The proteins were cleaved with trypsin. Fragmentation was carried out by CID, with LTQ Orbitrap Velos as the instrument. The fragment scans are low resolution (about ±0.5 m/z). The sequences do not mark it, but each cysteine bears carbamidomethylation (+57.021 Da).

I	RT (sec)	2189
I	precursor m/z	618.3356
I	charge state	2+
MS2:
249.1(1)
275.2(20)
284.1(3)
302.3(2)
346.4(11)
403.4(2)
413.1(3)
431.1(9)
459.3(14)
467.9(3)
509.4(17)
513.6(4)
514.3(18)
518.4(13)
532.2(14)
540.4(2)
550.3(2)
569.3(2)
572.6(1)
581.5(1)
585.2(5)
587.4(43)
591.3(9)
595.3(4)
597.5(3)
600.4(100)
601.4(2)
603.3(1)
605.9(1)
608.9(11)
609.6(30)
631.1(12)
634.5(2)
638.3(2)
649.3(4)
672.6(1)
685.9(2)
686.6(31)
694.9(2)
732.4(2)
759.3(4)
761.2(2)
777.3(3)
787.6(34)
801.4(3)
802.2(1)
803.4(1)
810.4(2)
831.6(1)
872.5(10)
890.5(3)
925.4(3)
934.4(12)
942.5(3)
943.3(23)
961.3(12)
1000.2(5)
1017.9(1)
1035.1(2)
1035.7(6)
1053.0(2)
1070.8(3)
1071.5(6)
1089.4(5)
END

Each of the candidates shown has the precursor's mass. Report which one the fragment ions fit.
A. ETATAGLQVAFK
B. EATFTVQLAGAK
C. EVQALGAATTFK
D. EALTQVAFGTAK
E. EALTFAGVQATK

EATFTVQLAGAK, candidate B. The counts of b and y ions that match are 6 for A, 17 for B, 3 for C, 3 for D and 5 for E.

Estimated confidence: firm
Annotated peaks:
275.2 y3+
284.1 b3-H2O+
346.4 y4+
431.1 b4-H2O+
459.3 y5+
467.9 y9++
509.4 y10-H2O++
518.4 y10++
532.2 b5-H2O+
550.3 b5+
587.4 y6+
609.6 prec-H2O++
649.3 b6+
686.6 y7+
759.3 b7-H2O+
777.3 b7+
787.6 y8+
872.5 b8-H2O+
890.5 b8+
934.4 y9+
961.3 b9+
1035.7 y10+
1071.5 b11-H2O+